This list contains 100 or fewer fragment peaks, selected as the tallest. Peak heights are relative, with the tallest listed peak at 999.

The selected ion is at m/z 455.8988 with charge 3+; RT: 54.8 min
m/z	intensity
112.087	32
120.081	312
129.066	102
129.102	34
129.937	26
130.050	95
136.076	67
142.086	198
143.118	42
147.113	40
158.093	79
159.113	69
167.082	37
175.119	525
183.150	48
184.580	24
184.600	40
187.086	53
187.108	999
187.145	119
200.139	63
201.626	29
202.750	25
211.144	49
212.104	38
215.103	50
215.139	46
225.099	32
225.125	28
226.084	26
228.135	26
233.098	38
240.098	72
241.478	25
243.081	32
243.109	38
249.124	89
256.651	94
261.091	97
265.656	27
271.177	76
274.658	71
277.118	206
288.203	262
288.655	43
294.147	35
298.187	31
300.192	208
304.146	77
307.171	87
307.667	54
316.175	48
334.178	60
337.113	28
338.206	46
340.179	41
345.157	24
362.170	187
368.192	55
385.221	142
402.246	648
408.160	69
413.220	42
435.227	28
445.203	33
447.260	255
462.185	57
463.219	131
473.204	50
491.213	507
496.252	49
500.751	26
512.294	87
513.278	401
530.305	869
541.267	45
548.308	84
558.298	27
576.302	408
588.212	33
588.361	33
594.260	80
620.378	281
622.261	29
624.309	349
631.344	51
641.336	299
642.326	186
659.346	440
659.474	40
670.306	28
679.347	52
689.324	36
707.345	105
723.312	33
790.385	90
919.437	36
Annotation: 175.119 = y1 +R | 288.203 = y2 +L | 402.246 = y3 +N | 201.626 = y3²⁺ | 530.305 = y4 +Q | 265.656 = y4²⁺ | 659.346 = y5 +E | 790.385 = y6 +M | 919.437 = y7 +E | 300.192 = b2 +IK(cm) | 447.260 = b3 +F | 576.302 = b4 +E | 288.655 = b4²⁺ | 707.345 = b5 +M | 158.093 = y1-NH3 | 271.177 = y2-NH3 | 385.221 = y3-NH3 | 512.294 = y4-H2O | 513.278 = y4-NH3 | 641.336 = y5-H2O | 642.326 = y5-NH3 | 142.086 = b2-NH3²⁺ | 558.298 = b4-H2O | 548.308 = a4 | 679.347 = a5 | 200.139 = NL-CO internal | 228.135 = NL internal | 233.098 = EM-CO internal | 243.081 = EM-H2O internal | 243.109 = QN internal | 249.124 = FE-CO internal | 261.091 = EM internal | 277.118 = FE internal | 334.178 = K(cm)F internal | 408.160 = FEM internal | 463.219 = K(cm)FE internal | 594.260 = K(cm)FEM internal | 112.087 = immonium R-NH3 | 120.081 = immonium F
Peptide call: IK(cm)FEMEQNLR [0.70]
Observed mass: 1364.675 Da

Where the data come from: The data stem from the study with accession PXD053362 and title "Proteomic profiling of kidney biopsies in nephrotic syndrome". Derived from Homo sapiens. The sample: material: laser-microdissected kidney biopsy tissue (FFPE); clinical group: idiopathic nephrotic syndrome. Enzyme used for proteolysis: trypsin. Fragmentation by HCD; spectra measured on Orbitrap Exploris 480.